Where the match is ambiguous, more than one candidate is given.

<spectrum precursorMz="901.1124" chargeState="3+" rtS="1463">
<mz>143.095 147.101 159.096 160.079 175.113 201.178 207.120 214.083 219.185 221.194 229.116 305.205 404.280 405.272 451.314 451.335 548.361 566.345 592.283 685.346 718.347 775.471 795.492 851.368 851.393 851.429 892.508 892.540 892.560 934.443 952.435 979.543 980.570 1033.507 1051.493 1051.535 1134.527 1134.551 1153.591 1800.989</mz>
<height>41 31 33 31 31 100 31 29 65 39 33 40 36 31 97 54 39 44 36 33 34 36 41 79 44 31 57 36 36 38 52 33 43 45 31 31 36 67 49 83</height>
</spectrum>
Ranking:
1) (+304.21)-GDDGSDTVTFM(+15.99)FESPTQDK(+304.21) | high
Mods: an iTRAQ 8-plex tag on the N-terminus, oxidation on M11 and an iTRAQ 8-plex tag on K19
Chemical formula: C101[13C]14H177N27[15N]2O43S
Matched intensity: 23%
Backbone bonds with an ion: 7 of 18
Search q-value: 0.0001
Precursor neutral mass: 2700.315 Da
Stretches of unproven order: G1-D3, G4-D6, T7-V8, T9-E13, P15-Q17
Fragment matches:
| m/z | ion |
|---|---|
| 451.314 | y1 |
| 851.368 | b6 |
| 892.508 | y5 |
| 566.345 | y2 |
| 592.283 | b3 |
| 1134.527 | b9-H2O |
| 979.543 | y6 |
| 1051.493 | b8 |

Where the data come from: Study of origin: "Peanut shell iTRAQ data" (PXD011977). Organism: Arachis hypogaea. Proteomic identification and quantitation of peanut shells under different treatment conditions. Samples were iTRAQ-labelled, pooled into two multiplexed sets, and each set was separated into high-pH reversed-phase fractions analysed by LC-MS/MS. Sample details: run type: fraction series; material: shell; extract: high-pH reversed-phase peptide fraction; itraq channels: mixed treatment conditions. Enzymatic digestion was performed using trypsin. The peptides were measured on TripleTOF 5600.